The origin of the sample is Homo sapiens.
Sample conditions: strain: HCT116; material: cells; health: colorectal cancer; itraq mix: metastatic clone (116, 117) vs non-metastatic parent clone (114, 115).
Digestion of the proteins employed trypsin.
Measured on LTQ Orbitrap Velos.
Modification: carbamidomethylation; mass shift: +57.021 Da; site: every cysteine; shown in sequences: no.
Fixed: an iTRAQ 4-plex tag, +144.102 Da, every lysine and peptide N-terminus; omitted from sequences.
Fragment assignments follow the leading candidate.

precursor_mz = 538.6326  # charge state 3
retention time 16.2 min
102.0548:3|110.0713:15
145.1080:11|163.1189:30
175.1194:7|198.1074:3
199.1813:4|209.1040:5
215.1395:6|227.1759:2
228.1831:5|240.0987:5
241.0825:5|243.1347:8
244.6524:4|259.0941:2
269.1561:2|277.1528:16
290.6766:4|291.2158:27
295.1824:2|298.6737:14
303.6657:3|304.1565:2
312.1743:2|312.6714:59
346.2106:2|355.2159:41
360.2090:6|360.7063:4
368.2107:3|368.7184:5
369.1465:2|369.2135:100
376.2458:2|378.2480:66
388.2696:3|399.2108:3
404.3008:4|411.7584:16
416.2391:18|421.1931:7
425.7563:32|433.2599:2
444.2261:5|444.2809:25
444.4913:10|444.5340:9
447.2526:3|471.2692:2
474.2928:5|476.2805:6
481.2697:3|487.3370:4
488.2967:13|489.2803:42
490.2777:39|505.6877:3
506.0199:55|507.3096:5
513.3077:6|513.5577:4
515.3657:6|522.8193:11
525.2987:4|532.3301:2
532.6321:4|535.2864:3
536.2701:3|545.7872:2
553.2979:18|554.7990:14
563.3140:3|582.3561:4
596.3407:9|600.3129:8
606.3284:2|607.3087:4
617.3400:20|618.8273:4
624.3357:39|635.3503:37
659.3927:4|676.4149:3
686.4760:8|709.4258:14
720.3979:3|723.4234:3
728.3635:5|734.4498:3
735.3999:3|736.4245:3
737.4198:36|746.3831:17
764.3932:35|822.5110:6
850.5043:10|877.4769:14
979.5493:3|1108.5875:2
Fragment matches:
102.0548 imm. E
110.0713 imm. H
145.1080 whole tag
199.1813 LL-CO internal
209.1040 HA internal
215.1395 LE-CO internal
227.1759 LL internal
241.0825 EE-H2O internal
243.1347 LE internal
244.6524 y(3)-H2O²⁺
259.0941 EE internal
277.1528 b(3)²⁺
291.2158 y(1)
303.6657 b(4)-H2O²⁺
304.1565 b(4)-NH3²⁺
312.6714 b(4)²⁺
360.2090 b(5)-H2O²⁺
369.2135 b(5)²⁺
378.2480 y(2)
399.2108 b(2)-NH3
416.2391 b(2)
425.7563 b(6)²⁺
481.2697 b(7)-H2O²⁺
488.2967 y(3)-H2O
489.2803 y(3)-NH3
490.2777 b(7)²⁺
525.2987 a(3)
532.6321 prec-H2O³⁺
535.2864 b(3)-H2O
536.2701 b(3)-NH3
553.2979 b(3)
554.7990 b(8)²⁺
596.3407 a(4)
606.3284 b(4)-H2O
607.3087 b(4)-NH3
617.3400 y(4)-H2O
618.8273 b(9)²⁺
624.3357 b(4)
635.3503 y(4)
709.4258 a(5)
720.3979 b(5)-NH3
737.4198 b(5)
746.3831 y(5)-H2O
764.3932 y(5)
822.5110 a(6)
850.5043 b(6)
877.4769 y(6)
979.5493 b(7)
1108.5875 b(8)
What it could be:
* RDHALLEEQSK: 99%
Modified residues: only the fixed ones | Elemental formula: C63[13C]6H116N20[15N]2O22 | Theoretical neutral mass: 1612.8777 Da | Backbone bonds with an ion: 9 of 10 | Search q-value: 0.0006 | From protein: Alpha-actinin-4 (ACTN4, O43707) | Position in protein: 633-643 | Taxon: Homo sapiens | Order not shown by the fragments: R1-D2